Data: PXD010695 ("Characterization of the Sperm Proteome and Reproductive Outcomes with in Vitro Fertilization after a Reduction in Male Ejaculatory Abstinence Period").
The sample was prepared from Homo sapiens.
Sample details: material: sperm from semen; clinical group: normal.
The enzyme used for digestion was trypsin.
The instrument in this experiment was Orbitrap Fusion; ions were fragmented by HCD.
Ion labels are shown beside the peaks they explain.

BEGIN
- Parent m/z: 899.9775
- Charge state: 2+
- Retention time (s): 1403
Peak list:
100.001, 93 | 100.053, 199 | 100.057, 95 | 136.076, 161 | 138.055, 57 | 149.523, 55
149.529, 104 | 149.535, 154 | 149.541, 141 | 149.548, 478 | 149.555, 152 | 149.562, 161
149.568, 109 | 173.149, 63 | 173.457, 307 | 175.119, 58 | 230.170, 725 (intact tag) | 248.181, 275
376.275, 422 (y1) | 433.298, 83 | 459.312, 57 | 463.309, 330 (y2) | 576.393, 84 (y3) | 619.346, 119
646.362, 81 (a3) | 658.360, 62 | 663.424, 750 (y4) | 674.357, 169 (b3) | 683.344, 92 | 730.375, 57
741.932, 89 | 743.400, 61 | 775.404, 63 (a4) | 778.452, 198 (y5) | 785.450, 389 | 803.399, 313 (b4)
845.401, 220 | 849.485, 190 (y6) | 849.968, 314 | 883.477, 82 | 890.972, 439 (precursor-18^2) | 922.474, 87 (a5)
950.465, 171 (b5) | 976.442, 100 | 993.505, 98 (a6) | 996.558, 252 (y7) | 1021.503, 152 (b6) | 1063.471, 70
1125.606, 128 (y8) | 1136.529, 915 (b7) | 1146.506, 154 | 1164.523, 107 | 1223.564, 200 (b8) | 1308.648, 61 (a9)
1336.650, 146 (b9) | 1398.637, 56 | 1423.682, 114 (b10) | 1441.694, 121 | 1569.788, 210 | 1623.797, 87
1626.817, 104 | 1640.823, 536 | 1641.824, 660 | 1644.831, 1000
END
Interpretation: [TMT6plex]-ESK[Succinyl]EFADSISK[TMT6plex], 90%
Molecular formula: C73[13C]8H129N15[15N]2O28 | Calculated mass: 1797.9402 Da | Precursor error: +0.1 ppm | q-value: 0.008 | Residues whose order the peaks leave open: E1-K3